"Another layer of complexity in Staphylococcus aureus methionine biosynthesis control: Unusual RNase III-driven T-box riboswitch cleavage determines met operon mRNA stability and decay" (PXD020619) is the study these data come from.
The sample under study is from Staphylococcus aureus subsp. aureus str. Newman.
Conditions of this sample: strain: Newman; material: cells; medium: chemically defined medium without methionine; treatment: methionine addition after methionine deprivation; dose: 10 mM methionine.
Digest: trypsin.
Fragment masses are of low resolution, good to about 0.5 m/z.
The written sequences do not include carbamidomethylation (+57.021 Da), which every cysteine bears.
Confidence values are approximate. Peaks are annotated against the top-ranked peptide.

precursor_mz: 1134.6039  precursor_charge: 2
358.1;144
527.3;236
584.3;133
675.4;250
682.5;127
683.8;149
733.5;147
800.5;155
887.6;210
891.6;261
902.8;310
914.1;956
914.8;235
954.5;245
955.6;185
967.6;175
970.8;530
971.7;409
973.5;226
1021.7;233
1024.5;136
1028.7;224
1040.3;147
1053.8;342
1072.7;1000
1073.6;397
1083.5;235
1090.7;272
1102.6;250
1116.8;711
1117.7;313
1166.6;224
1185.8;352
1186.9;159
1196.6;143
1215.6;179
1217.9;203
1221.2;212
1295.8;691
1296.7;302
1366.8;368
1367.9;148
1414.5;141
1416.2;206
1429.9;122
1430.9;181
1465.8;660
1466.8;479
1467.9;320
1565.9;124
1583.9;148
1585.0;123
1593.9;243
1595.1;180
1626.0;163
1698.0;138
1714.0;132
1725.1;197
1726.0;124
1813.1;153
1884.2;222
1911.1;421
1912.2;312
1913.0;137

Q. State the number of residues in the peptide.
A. A total of 22 residues.

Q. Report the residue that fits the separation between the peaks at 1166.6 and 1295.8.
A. The gap equals 129.2 and corresponds to glutamate (E), which has a residue mass of 129.0.

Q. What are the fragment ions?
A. 675.4 is y(6); 973.5 is y(9); 1102.6 is y(10); 1429.9 is y(13); 1714.0 is y(16); 914.1 is y(17)²⁺; 954.5 is b(10); 1053.8 is b(11); 1166.6 is b(12); 1295.8 is b(13); 1366.8 is b(14); 1465.8 is b(15); 733.5 is b(15)²⁺; 1593.9 is b(16); 1725.1 is b(17); 1911.1 is b(19); 1626.0 is y(15)-NH3; 1565.9 is a(16); 955.6 is b(10) iso1; 1296.7 is b(13) iso1; 1367.9 is b(14) iso1; 1466.8 is b(15) iso1; 1595.1 is b(16) iso1; 1726.0 is b(17) iso1; 1912.2 is b(19) iso1

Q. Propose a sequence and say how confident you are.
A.
* AAAIDLAGRDVLEAVQMSVNPK | almost certain, 99%

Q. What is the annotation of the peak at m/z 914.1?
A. m/z 914.1 is y(17)²⁺: the last 17 residues (LAGRDVLEAVQMSVNPK), charge 2+.